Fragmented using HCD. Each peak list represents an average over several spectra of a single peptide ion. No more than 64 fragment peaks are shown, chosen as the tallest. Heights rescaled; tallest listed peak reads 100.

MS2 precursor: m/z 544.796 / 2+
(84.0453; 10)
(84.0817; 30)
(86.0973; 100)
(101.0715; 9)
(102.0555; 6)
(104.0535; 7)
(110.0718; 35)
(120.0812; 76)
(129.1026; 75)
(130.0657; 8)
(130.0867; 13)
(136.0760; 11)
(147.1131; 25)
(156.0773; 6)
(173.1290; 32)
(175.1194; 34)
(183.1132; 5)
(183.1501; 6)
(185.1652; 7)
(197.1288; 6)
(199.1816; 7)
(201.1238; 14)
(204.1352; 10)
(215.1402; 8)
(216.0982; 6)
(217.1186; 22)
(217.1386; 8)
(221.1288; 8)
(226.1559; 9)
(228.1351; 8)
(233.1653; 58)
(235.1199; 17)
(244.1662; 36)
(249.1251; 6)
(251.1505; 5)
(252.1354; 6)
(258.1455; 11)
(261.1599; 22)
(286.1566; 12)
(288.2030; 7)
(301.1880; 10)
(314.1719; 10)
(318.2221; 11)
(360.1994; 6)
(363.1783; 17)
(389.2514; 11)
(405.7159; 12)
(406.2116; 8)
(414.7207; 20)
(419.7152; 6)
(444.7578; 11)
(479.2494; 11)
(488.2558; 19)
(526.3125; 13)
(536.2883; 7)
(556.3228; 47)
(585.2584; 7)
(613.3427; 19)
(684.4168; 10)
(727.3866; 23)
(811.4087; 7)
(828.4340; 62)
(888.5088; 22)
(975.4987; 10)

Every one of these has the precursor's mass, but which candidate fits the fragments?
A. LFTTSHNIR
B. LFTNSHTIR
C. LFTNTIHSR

Best fit: B

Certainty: very high
Fragment annotation: 86.0973 -> immonium L/I; 120.0812 -> immonium F; 828.4340 -> y7+; 233.1653 -> a2+; 110.0718 -> immonium H; 175.1194 -> y1+; 727.3866 -> y6+; 261.1599 -> b2+; 414.7207 -> y7++; 488.2558 -> y8++; 613.3427 -> y5+; 526.3125 -> y4+; 405.7159 -> y7-H2O++; 389.2514 -> y3+; 479.2494 -> y8-H2O++; 975.4987 -> y8+; 221.1288 -> int FT-CO; 215.1402 -> int TI; 406.2116 -> y7-NH3++; 536.2883 -> precursor-NH3++; 288.2030 -> y2+; 811.4087 -> y7-NH3+; 249.1251 -> int FT; 197.1288 -> int TI-H2O; 216.0982 -> int TN